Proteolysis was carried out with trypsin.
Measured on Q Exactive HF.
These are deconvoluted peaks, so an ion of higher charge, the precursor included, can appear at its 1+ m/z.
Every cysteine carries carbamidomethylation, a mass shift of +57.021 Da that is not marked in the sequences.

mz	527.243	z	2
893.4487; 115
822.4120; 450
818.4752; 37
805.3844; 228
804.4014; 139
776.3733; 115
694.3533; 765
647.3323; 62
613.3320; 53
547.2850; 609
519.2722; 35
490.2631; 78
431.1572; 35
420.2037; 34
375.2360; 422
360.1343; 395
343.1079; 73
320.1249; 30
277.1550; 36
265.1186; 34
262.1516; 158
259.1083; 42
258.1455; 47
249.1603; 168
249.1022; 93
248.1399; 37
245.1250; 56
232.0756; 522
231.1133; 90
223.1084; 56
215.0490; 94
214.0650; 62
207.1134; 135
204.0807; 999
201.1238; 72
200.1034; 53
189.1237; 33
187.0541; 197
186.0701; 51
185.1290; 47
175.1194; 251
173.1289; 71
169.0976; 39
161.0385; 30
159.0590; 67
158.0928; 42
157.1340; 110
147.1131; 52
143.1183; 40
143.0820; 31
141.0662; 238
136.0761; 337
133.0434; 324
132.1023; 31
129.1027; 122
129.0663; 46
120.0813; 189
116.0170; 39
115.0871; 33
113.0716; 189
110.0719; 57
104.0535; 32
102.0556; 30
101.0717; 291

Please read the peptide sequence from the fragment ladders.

Charge 2+ and m/z 527.243 put the neutral mass of the precursor at 1052.471 Da.

Here is the y series, read from the C-terminus and starting from water plus a proton (19.018):
y1 175.1194: +156.1016 = R
y2 262.1516: +87.0322 = S
y3 375.2360: +113.0844 = L/I
y4 490.2631: +115.0271 = D
y5 547.2850: +57.0219 = G
y6 694.3533: +147.0683 = F
y7 822.4120: +128.0587 = Q
y8 893.4487: +71.0367 = A
Last y ion to whole peptide (MH+): 160.03 = C(+57.02)

From a start of one proton (1.007), the b ions read from the N-terminal end:
b2 232.0756: +231.0683 = a gap that fits A + C(+57.02) (order open)
b3 360.1343: +128.0587 = Q

It matches CAQFGDISR, which is 1052.471 Da by calculation. These steps cannot tell L from I.

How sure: 0.99
Assignments:
- a2, 204.0807
- y6, 694.3533
- y5, 547.2850
- b2, 232.0756
- y7, 822.4120
- y3, 375.2360
- b3, 360.1343
- a1, 133.0434
- imm Q, 101.0717
- y1, 175.1194
- y7-NH3, 805.3844
- imm F, 120.0813
- y2, 262.1516
- y7-H2O, 804.4014
- y8, 893.4487
- y4, 490.2631
- b3-NH3, 343.1079
- internal-IS, 201.1238
- internal-IS-CO, 173.1289
- b2-H2O, 214.0650
- y2-NH3, 245.1250
- internal-AQ, 200.1034
- y1-NH3, 158.0928
- internal-FGD, 320.1249